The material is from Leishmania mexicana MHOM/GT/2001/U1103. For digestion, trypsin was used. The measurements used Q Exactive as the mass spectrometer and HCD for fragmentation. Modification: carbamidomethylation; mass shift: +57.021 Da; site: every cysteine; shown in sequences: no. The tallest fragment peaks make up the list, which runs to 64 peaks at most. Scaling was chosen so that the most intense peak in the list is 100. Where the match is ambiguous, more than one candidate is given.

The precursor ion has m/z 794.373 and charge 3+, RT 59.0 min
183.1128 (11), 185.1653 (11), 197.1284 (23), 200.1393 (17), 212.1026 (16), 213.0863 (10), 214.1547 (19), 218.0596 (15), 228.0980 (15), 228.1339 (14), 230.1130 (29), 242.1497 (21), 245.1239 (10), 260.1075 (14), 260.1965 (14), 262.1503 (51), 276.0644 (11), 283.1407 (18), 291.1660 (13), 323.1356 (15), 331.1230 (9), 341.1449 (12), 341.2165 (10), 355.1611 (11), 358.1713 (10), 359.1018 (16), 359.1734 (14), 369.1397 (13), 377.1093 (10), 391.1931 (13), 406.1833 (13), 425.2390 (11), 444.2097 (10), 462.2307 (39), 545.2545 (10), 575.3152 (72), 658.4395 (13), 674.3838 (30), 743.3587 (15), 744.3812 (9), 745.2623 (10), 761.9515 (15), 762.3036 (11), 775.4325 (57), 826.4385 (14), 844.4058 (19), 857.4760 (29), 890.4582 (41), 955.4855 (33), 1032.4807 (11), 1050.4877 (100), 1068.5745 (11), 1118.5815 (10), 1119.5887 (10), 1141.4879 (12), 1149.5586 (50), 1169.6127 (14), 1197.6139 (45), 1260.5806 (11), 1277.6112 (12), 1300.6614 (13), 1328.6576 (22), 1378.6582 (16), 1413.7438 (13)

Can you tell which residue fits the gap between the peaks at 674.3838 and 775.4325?
With a residue mass of 101.0477, threonine (T) matches the gap of 101.0487.

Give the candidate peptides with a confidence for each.
- GCTSENLLQTQVCDTVLAESR (confidence 99%)

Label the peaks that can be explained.
200.1393: NL-CO internal, 212.1026: QT-H2O internal, 214.1547: LQ-CO internal, 218.0596: b2, 228.1339: NL internal, 230.1130: QT internal, 242.1497: LQ internal, 245.1239: y2-NH3, 260.1075: VC internal, 262.1503: y2, 276.0644: CD internal, 331.1230: SEN internal, 341.2165: NLL internal, 358.1713: QTQ internal, 359.1018: CDT-H2O internal, 377.1093: CDT internal, 391.1931: y3, 444.2097: SENL internal, 462.2307: y4, 575.3152: y5, 674.3838: y6, 762.3036: b7, 775.4325: y7, 890.4582: y8, 1032.4807: y9-H2O, 1050.4877: y9, 1149.5586: y10, 1260.5806: y11-NH3, 1277.6112: y11, 1378.6582: y12

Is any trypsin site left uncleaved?
Zero.

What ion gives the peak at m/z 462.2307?
m/z 462.2307: y4, the last 4 residues (AESR), charge 1+.

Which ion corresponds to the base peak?
Ion y9 is the peak at m/z 1050.4877: the last 9 residues (CDTVLAESR), charge 1+.

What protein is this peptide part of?
CCDC81 HU domain-containing protein (LMXM_36_5110, E9ATU5), residues 224 to 244.